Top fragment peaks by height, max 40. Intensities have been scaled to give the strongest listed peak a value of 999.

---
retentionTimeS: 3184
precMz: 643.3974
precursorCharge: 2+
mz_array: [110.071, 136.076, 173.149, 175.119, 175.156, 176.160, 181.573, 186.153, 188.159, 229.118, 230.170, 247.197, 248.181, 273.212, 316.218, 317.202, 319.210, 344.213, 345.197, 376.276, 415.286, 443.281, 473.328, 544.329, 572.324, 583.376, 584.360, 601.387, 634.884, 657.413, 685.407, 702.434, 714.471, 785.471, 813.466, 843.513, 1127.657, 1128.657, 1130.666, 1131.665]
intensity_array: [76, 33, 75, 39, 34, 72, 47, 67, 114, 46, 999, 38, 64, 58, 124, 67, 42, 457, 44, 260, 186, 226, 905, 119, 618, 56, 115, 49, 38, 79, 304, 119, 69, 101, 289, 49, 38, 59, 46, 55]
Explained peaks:
229.12,VE internal
230.17,cleaved tag
316.22,a1
344.21,b1
376.28,y1
415.29,a2
443.28,b2
473.33,y2
544.33,a3
572.32,b3
583.38,y3-H2O
584.36,y3-NH3
601.39,y3
634.88,p-NH3++
657.41,a4
685.41,b4
714.47,y4
785.47,a5
813.47,b5
843.51,y5
Peptide call: [TMT6plex]-NVELQPK[TMT6plex]
P(correct): 0.99
Close rivals: none close
Modifications: a TMT 6/10/11-plex tag on the N-terminus and a TMT 6/10/11-plex tag on K7; Formula: C52[13C]8H102N12[15N]2O16; Calculated monoisotopic mass: 1284.7807 Da; Backbone bonds with an ion: 6 of 6; Observed mass: 1284.780 Da

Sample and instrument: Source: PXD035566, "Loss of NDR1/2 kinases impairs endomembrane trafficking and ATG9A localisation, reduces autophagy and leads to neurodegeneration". The sample was obtained from Mus musculus. Sample conditions: strain: C57BL/6J background; material: hippocampus; time: postnatal day 20; extract: total proteome (phospho-enrichment flow-through), high-pH reversed-phase fraction; tmt mix: 5 control and 5 Ndr1/2 double knockout hippocampi; fraction: high-pH fraction 4. Protein cleavage by trypsin. The spectra come from Orbitrap Eclipse, and fragmentation was by HCD.